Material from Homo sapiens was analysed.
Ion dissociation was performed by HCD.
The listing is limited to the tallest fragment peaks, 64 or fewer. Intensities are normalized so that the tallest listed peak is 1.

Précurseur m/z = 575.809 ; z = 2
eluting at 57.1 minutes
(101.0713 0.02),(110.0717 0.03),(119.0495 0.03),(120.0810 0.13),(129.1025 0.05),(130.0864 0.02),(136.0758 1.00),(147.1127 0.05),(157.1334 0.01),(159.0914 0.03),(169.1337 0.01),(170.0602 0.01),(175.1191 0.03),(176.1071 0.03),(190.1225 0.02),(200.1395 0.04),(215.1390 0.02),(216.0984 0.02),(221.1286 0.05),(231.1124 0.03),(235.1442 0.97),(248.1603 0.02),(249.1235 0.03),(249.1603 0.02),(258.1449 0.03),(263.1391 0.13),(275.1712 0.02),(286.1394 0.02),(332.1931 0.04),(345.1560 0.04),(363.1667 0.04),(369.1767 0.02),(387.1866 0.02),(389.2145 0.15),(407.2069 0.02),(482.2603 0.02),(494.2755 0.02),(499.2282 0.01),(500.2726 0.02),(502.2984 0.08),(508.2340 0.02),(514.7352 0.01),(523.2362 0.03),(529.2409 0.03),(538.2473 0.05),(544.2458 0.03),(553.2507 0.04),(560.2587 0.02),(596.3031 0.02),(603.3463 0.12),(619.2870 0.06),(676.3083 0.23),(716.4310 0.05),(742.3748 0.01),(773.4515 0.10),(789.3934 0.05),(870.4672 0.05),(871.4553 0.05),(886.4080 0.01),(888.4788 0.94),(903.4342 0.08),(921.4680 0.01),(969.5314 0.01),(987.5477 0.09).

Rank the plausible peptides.
1. YVN[+0.9840]GLTLGGQK [99%]

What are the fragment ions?
101.07: Q immonium, 129.10: y(1)-H2O, 130.09: y(1)-NH3, 136.08: Y immonium, 147.11: y(1), 215.14: internal LT, 235.14: a(2), 258.14: y(2)-NH3, 263.14: b(2), 275.17: y(2), 286.14: internal N[+0.9840]GL, 332.19: y(3), 387.19: internal N[+0.9840]GLT, 389.21: y(4), 494.28: y(10)^2+, 502.30: y(5), 603.35: y(6), 716.43: y(7), 773.45: y(8), 870.47: y(9)-H2O, 871.46: y(9)-NH3, 888.48: y(9), 969.53: y(10)-H2O, 987.55: y(10)

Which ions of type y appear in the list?
y1, y2, y3, y4, y5, y6, y7, y8, y9 and y10.

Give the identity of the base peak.
The ion at m/z 136.0758 is Y immonium, corresponding to the immonium ion of tyrosine.

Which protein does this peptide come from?
Profilin-1 (PFN1, P07737), residues 60 to 70.